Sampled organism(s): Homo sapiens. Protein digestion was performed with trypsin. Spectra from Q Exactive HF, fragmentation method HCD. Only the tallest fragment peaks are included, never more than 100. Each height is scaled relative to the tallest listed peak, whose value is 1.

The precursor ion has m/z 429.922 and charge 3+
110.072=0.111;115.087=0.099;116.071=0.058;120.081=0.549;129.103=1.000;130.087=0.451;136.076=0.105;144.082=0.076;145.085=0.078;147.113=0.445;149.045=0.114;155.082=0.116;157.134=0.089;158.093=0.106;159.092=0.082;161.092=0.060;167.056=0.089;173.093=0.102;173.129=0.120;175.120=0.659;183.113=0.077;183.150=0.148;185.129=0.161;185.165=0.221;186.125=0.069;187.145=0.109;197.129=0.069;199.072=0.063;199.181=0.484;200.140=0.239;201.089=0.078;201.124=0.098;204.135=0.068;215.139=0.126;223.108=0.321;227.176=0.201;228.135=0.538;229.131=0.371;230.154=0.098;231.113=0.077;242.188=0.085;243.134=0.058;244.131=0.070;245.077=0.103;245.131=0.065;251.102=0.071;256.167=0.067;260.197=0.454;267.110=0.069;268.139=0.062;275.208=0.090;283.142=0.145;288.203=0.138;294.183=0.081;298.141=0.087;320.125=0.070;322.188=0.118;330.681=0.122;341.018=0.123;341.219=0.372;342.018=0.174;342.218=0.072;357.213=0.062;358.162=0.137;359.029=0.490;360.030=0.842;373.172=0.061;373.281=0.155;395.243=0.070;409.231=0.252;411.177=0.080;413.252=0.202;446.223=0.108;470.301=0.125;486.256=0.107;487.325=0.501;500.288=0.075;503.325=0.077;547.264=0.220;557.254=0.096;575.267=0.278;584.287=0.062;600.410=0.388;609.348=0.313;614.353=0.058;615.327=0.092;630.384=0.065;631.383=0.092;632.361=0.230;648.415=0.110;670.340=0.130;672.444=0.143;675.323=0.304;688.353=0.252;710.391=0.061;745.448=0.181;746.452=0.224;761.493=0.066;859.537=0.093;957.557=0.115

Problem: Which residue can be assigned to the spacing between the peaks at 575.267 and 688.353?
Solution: Gap 113.086: leucine or isoleucine (L/I), residue mass 113.084.

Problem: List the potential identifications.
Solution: TTKDELLNLLK (near certain)

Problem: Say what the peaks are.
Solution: y1-H2O (129.103) | y4 (487.325) | y2 (260.197) | y1-NH3 (130.087) | y1 (147.113) | y5 (600.410) | int(LLN) (341.219) | b5 (575.267) | b6 (688.353) | y3 (373.281) | int(DEL) (358.162) | b6-H2O (670.340) | y4-NH3 (470.301) | y8 (957.557) | y3²⁺ (187.145) | b4 (446.223) | int(KDEL) (486.256) | b5-H2O (557.254) | y2-H2O (242.188) | int(KDE) (373.172)

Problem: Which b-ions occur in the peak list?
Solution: b4, b5 and b6.

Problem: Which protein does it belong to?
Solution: DEP domain-containing protein 7 (DEPDC7, Q96QD5), residues 467 to 477.